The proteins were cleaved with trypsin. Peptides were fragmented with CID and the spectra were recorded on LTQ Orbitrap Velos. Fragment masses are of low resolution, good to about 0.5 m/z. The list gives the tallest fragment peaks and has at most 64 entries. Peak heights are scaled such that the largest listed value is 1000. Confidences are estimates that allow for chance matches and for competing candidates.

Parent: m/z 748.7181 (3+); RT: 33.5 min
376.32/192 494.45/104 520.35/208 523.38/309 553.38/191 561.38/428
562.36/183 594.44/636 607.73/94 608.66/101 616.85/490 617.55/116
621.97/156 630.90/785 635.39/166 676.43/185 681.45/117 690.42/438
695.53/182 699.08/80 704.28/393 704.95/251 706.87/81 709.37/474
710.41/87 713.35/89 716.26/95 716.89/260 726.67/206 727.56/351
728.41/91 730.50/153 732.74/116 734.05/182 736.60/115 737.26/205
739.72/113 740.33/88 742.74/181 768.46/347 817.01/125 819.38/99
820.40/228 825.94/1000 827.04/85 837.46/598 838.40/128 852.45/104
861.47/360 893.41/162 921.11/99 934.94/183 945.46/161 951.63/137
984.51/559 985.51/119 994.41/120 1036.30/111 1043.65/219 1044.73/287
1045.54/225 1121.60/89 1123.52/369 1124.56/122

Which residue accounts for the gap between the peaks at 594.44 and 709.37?
The separation is 114.93, consistent with aspartate (D) at residue mass 115.03.

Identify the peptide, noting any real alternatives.
(+229.16)-LC(+125.05)QGHTEHFQDAFK(+229.16)
Conf.: firm, 99%

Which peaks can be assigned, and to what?
376.32 [y_1], 523.38 [y_2], 561.38 [y_7^2], 594.44 [y_3], 621.97 [b_8-18^2], 630.90 [b_8^2], 676.43 [y_9^2], 695.53 [b_9-18^2], 704.28 [b_9^2], 709.37 [y_4], 710.41 [y_4+i], 742.74 [parent-18^3], 768.46 [b_10^2], 817.01 [b_11-18^2], 820.40 [y_5-17], 825.94 [b_11^2], 837.46 [y_5], 838.40 [y_5+i], 861.47 [b_12^2], 893.41 [b_5], 934.94 [b_13^2], 951.63 [y_13^2], 984.51 [y_6], 985.51 [y_6+i], 994.41 [b_6], 1121.60 [y_7], 1123.52 [b_7], 1124.56 [b_7+i]

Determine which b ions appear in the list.
b5, b6, b7, b8, b9, b10, b11, b12 and b13.

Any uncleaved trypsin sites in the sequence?
Missed cleavages: none.